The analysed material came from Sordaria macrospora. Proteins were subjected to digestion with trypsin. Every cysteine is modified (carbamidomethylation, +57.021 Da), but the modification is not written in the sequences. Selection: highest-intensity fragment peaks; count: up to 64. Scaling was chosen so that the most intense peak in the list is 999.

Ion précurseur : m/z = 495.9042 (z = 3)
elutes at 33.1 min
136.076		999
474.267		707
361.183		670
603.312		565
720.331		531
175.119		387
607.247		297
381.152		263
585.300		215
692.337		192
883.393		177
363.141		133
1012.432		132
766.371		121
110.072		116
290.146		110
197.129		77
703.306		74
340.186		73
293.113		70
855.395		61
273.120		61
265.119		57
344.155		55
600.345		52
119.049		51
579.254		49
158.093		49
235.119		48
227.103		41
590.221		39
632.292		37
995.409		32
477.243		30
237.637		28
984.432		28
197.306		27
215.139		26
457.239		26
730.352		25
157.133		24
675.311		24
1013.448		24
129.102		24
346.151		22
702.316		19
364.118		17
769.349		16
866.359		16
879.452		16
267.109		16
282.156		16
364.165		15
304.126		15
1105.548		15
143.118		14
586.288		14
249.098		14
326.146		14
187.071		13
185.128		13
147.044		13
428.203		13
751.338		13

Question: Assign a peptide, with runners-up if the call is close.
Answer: NEHPELYEIADR 99%

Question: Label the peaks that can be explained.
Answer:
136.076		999 [imm. Y]
474.267		707 [y4]
361.183		670 [y3]
603.312		565 [y5]
720.331		531 [b6]
175.119		387 [y1]
607.247		297 [b5]
381.152		263 [b3]
585.300		215 [y5-H2O]
692.337		192 [a6]
883.393		177 [b7]
363.141		133 [b3-H2O]
1012.432		132 [b8]
766.371		121 [y6]
110.072		116 [imm. H]
290.146		110 [y2]
197.129		77 [none]
703.306		74 [b6-NH3]
340.186		73 [int(PEL)]
293.113		70 [int(YE)]
855.395		61 [a7]
273.120		61 [y2-NH3]
265.119		57 [int(YE-CO)]
344.155		55 [y3-NH3]
600.345		52 [none]
119.049		51 [none]
579.254		49 [a5]
158.093		49 [y1-NH3]
235.119		48 [int(HP)]
227.103		41 [int(PE)]
590.221		39 [b5-NH3]
632.292		37 [int(PELYE)]
995.409		32 [b8-NH3]
477.243		30 [int(HPEL)]
237.637		28 [y4(2+)]
984.432		28 [none]
197.306		27 [none]
215.139		26 [none]
457.239		26 [y4-NH3]
730.352		25 [none]
157.133		24 [int(IA-CO)]
675.311		24 [none]
1013.448		24 [none]
129.102		24 [none]
346.151		22 [none]
702.316		19 [b6-H2O]
364.118		17 [none]
769.349		16 [none]
866.359		16 [none]
879.452		16 [y7]
267.109		16 [int(EH)]
282.156		16 [none]
364.165		15 [none]
304.126		15 [b5(2+)]
1105.548		15 [y9]
143.118		14 [none]
586.288		14 [y5-NH3]
249.098		14 [int(EH-H2O)]
326.146		14 [none]
187.071		13 [int(AD)]
185.128		13 [int(IA)]
147.044		13 [none]
428.203		13 [none]
751.338		13 [none]

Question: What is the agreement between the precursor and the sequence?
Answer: The deviation from the calculated m/z of 495.9038 is +0.8 ppm.